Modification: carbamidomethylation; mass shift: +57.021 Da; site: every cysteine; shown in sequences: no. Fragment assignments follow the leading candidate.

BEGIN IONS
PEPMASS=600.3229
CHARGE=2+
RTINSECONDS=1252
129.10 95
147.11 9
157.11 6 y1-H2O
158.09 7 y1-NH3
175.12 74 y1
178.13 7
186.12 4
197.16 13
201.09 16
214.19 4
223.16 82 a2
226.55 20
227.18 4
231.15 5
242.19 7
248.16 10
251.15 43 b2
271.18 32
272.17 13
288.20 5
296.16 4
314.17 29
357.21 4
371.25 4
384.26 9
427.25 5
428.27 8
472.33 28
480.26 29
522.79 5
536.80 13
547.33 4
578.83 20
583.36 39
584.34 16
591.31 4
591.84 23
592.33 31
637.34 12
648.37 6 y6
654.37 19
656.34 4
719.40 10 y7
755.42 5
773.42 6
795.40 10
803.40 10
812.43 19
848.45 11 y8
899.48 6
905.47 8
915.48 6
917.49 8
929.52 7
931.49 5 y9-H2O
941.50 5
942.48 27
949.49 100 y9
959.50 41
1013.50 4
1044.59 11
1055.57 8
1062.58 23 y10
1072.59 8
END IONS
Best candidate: HITEASTTLAR
Reliability: firm
Modifications: none | Chemical formula: C50H86N16O18 | Monoisotopic mass: 1198.6306 Da | Precursor error: +0.5 ppm | Matched intensity: 33% | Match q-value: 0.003 | Specificity: one end was not made by the enzyme | Order taken from the database: S6-A10

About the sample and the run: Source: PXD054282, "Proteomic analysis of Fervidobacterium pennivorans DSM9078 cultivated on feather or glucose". Source organism: Fervidobacterium pennivorans DSM 9078. The sample: strain: DSM 9078; genome: CP003260. Protease for the digest: trypsin. Tandem mass spectra were obtained on Orbitrap Exploris 480.